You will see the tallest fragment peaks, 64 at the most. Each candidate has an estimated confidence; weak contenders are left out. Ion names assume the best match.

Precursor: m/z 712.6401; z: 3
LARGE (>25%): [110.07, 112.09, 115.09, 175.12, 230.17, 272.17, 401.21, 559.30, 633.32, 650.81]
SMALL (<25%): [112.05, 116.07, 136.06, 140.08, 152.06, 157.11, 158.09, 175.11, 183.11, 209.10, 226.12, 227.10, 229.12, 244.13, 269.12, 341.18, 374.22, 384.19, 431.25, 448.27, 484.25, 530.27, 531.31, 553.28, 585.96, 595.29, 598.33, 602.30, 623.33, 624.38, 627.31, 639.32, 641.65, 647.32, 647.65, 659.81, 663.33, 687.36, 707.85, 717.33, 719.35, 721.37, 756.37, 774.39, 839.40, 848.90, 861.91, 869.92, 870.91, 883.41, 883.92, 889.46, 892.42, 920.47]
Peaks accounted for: 175.12 -> y1, 401.21 -> y3, 374.22 -> b2, 431.25 -> b3, 559.30 -> b4, 687.36 -> b5, 774.39 -> b6, 530.27 -> b8^2, 157.11 -> y1-H2O, 158.09 -> y1-NH3, 384.19 -> y3-NH3, 484.25 -> y4-H3PO4, 650.81 -> b11-H3PO4^2, 531.31 -> a4, 112.09 -> R-NH3 immonium, 230.17 -> cleaved tag
Possible peptides:
1. (tmt)-GSGQQSERGS(ph)DRT(ph)PER (98%)
PTMs: a TMT 6/10/11-plex tag on the N-terminus, phosphorylation on S10 and phosphorylation on T13
Chemical formula: C74[13C]4H133N28[15N]O37P2
Explained intensity: 38%
Bond coverage: 8 of 15
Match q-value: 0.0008
Protein match: Putative RNA-binding protein 15B (RBM15B, Q8NDT2)
Location: 619-634
Protein's organism: Homo sapiens
Measured neutral mass: 2134.898 Da
Stretches of unproven order: G1-S2, E7-R8, G9-T13, P14-E15

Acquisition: Material from Homo sapiens was analysed. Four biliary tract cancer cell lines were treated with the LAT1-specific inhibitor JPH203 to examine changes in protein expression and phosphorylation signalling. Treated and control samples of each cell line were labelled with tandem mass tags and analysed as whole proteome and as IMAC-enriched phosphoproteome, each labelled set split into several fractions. Sample details: strain: KKU-100; material: biliary tract cancer cells; extract: IMAC phosphopeptide enrichment. Proteolysis was carried out with trypsin. The spectra were recorded on Q Exactive.